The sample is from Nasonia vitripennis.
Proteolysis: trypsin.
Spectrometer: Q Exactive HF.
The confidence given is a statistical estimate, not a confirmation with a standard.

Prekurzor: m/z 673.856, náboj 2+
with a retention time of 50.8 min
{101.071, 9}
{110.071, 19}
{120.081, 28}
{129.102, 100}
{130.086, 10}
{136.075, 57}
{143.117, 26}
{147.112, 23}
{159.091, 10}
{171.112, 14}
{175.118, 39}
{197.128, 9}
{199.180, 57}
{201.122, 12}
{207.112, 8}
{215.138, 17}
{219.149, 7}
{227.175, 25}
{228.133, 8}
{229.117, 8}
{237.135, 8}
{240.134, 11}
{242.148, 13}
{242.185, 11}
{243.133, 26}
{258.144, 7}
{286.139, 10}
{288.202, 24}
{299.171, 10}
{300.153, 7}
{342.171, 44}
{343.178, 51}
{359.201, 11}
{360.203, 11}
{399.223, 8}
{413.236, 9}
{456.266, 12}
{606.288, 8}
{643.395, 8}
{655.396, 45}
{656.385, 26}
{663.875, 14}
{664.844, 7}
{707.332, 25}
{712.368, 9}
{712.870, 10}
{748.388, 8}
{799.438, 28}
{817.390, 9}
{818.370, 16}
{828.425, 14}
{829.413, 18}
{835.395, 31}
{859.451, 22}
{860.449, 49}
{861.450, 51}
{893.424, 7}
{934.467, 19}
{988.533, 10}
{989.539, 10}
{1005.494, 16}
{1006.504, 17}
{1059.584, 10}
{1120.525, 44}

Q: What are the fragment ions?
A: 147.112 (y1 +K), 606.288 (y5), 707.332 (y6 +T), 835.395 (y7 +Q), 934.467 (y8 +V), 1005.494 (y9 +A), 1120.525 (y10 +D), 227.175 (b2 +LL), 413.236 (b4 +DA), 129.102 (y1-H2O), 130.086 (y1-NH3), 258.144 (y2-H2O), 817.390 (y7-H2O), 818.370 (y7-NH3), 199.180 (a2), 664.844 (p-H2O++), 286.139 (int. DAV), 299.171 (int. AVQ), 300.153 (int. LDA), 399.223 (int. LDAV), 101.071 (Q immonium), 1006.504 (y9 isotope)

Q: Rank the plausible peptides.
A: LLDAVQTC(cam)GLEK (secure)

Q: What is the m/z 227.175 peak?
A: The peak at m/z 227.175 is the ion b2, which here means the first 2 residues (LL), charge 1+.

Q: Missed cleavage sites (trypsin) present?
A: None were missed.

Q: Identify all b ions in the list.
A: b2 and b4.